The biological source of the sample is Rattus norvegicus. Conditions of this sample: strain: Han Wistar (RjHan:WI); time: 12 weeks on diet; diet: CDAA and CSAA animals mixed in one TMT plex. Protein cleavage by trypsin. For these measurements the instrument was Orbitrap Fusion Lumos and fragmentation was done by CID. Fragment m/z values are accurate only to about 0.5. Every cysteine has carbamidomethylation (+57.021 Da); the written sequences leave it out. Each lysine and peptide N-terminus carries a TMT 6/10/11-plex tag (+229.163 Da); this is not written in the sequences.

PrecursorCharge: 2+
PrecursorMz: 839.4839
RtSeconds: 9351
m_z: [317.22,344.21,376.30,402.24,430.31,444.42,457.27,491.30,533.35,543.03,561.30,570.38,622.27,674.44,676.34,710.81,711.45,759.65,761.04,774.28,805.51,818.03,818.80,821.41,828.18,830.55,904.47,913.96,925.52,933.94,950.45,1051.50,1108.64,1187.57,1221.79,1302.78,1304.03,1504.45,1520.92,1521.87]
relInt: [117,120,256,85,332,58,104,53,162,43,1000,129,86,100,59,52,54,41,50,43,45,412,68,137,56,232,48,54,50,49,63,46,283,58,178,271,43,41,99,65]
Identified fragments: 376.30 y1, 491.30 y2, 622.27 y3, 950.45 y6, 1051.50 y7, 1108.64 y8, 1221.79 y9, 344.21 b1, 457.27 b2, 570.38 b3, 1187.57 b9, 1302.78 b10, 711.45 b5-NH3, 925.52 b7-H2O, 830.55 p-H2O²⁺
Top hit: NILGTNTIMDK (99%)
Modified residues: only the fixed ones; Elemental formula: C67[13C]8H130N16[15N]2O22S; Calculated mass: 1676.9537 Da; Precursor error: -0.3 ppm; Intensity explained: 38%; Cleavages seen: 8 of 10; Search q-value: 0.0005; Protein match: Heterogeneous nuclear ribonucleoprotein U (Hnrnpu, Q6IMY8); Measured neutral mass: 1676.953 Da